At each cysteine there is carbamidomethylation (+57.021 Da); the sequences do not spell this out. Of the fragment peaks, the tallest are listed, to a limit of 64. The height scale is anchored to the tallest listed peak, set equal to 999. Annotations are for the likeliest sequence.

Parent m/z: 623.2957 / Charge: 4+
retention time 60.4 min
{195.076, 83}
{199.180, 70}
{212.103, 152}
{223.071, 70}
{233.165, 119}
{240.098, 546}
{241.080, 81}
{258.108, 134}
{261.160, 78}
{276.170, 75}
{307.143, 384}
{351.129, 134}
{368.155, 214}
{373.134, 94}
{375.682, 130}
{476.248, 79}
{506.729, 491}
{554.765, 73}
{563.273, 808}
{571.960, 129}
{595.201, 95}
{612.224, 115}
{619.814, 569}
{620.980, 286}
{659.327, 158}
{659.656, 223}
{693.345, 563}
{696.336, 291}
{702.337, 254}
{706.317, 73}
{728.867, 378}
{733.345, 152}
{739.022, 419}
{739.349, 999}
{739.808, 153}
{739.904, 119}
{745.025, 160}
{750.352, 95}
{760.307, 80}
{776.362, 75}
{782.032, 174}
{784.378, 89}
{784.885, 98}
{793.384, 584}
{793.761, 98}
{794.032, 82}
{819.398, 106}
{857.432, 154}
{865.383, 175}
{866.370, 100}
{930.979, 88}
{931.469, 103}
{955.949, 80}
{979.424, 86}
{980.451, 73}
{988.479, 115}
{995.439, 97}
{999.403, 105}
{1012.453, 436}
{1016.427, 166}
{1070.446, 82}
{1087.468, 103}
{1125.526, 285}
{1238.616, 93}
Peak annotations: {"int(FL-CO)": 233.165, "b2-H2O+": 240.098, "b2-NH3+": 241.080, "b2+": 258.108, "int(FL)": 261.160, "int(FK)": 276.170, "y2+": 307.143, "b3-H2O+": 368.155, "int(QED)": 373.134, "y6++": 375.682, "int(FKEA)": 476.248, "y8++": 506.729, "y9-NH3++": 554.765, "y9++": 563.273, "y14+++": 571.960, "b5-H2O+": 612.224, "y10++": 619.814, "y15+++": 620.980, "y16+++": 659.327, "y16+++ iso1": 659.656, "y11++": 693.345, "y17+++": 702.337, "y12++": 728.867, "y18+++": 745.025, "y6+": 750.352, "b19+++": 782.032, "y13-H2O++": 784.378, "y13-NH3++": 784.885, "y13++": 793.384, "y14++": 857.432, "y7+": 865.383, "y15++": 930.979, "y16++": 988.479, "y8-NH3+": 995.439, "y8+": 1012.453, "b8-H2O+": 1016.427, "b9-H2O+": 1087.468, "y9+": 1125.526, "y10+": 1238.616}
Putative IDs:
* EQQEDFKEAFLLFDRTGECK: 99%
PTMs: only the fixed ones; Formula: C109H164N28O37S; Error: +0.2 ppm; Matched intensity: 70%; Protein: Myosin light chain 1/3, skeletal muscle isoform (Myl1, P05977); Residues the ladder does not order: E1-Q2, R15-E18

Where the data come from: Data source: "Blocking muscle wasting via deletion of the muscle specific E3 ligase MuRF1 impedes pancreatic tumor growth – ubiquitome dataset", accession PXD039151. The sample originates from Mus musculus. The study asks whether the muscle-specific E3 ubiquitin ligase MuRF1 is required for muscle wasting caused by pancreatic cancer. Wild-type and MuRF1 knockout mice received orthotopic KPC pancreatic tumor cells or saline (sham), and tibialis anterior muscles were collected over tumor progression. This dataset covers the ubiquitinome, measured on pooled muscle samples per group. Conditions of this sample: material: tibialis anterior muscle (pooled); extract: diGly (K-ε-GG) ubiquitin remnant peptide enrichment. The peptides come from proteins digested with trypsin. Fragmentation by HCD; spectra measured on Orbitrap Fusion Lumos.